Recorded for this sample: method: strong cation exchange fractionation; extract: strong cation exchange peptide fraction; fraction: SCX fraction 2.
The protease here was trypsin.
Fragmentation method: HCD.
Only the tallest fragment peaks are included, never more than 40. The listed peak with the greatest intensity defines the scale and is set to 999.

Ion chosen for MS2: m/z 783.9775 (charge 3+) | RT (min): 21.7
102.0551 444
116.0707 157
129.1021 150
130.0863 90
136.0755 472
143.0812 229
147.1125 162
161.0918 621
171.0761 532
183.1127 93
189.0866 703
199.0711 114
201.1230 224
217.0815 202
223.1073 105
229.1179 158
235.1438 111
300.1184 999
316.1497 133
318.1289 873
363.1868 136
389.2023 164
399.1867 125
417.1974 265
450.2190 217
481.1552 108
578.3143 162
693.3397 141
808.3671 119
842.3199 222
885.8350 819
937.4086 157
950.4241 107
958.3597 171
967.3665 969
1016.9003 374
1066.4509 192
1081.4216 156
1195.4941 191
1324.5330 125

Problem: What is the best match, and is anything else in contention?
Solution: TSEVYSDDEEEEEDDKSSEK - near certain

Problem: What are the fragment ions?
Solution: 102.0551: imm(E) | 129.1021: y1-H2O | 130.0863: y1-NH3 | 136.0755: imm(Y) | 147.1125: y1 | 161.0918: a2 | 171.0761: b2-H2O | 189.0866: b2 | 199.0711: int(SE-H2O) | 201.1230: int(EV-CO) | 217.0815: int(SE) | 229.1179: int(EV) | 300.1184: b3-H2O | 316.1497: int(SEV) | 318.1289: b3 | 363.1868: y3 | 389.2023: a4 | 399.1867: b4-H2O | 417.1974: b4 | 450.2190: y4 | 481.1552: int(YSDD) | 578.3143: y5 | 693.3397: y6 | 808.3671: y7 | 842.3199: y14²⁺ | 885.8350: y15²⁺ | 937.4086: y8 | 958.3597: y16-H2O²⁺ | 967.3665: y16²⁺ | 1016.9003: y17²⁺ | 1066.4509: y9 | 1081.4216: y18²⁺ | 1195.4941: y10 | 1324.5330: y11

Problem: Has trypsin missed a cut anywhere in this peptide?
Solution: 1 found, after K16.

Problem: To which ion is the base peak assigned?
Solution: The peak at m/z 300.1184 is the ion b3-H2O, which here means the first 3 residues (TSE), charge 1+ after loss of water.

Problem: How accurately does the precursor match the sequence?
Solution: Error -1.4 ppm vs. calculated m/z 783.9786.